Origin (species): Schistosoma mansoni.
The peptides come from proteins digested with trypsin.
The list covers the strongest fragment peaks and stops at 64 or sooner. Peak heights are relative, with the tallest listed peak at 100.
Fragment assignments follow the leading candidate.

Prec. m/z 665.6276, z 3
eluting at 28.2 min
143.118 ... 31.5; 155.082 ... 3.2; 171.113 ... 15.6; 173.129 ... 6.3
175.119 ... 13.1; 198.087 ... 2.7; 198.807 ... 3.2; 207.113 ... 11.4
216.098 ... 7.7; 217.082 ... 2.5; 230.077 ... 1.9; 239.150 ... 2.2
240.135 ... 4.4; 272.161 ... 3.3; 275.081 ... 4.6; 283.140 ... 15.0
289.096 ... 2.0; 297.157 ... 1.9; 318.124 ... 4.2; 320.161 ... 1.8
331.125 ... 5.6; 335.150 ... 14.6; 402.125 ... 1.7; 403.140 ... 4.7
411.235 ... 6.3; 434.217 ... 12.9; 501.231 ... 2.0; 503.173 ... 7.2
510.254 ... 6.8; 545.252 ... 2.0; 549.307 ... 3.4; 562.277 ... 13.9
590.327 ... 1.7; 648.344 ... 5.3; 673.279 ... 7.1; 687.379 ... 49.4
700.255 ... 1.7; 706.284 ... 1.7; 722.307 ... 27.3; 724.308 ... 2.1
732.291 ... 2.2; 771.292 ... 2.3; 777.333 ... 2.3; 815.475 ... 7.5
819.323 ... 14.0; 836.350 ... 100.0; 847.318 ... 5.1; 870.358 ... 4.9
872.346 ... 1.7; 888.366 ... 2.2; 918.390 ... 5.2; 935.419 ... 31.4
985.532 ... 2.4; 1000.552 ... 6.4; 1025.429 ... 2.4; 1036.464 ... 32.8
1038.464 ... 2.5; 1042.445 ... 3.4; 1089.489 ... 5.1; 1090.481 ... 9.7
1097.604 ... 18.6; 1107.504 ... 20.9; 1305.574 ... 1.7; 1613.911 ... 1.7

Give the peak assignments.
  175.119 y1
  335.150 y2
  434.217 y3
  562.277 y4
  722.307 y5
  836.350 y6
  935.419 y7
  1036.464 y8
  1107.504 y9
  171.113 b2
  272.161 b3
  501.231 b5
  673.279 b7
  888.366 b9
  318.124 y2-NH3
  545.252 y4-NH3
  819.323 y6-NH3
  918.390 y7-NH3
  1089.489 y9-H2O
  1090.481 y9-NH3
  1305.574 y11-NH3
  870.358 b9-H2O
  1042.445 b11-H2O
  143.118 a2
  198.087 internal TN-H2O
  216.098 internal TN
  230.077 internal ND
  275.081 internal NC(+57.02)
  289.096 internal C(+57.02)Q
  331.125 internal TND
  402.125 internal NDGD
  403.140 internal NC(+57.02)Q

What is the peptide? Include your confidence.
{"AVTNDGDSQATVNC(+57.02)QVC(+57.02)R": "99%"}

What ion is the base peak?
The peak at m/z 836.350 belongs to y6, i.e. the last 6 residues (NCQVCR), charge 1+.

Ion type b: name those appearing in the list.
b2, b3, b5, b7 and b9.

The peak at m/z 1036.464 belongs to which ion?
m/z 1036.464 = y8; the last 8 residues (TVNCQVCR), charge 1+.

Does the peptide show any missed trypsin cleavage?
No missed cleavages.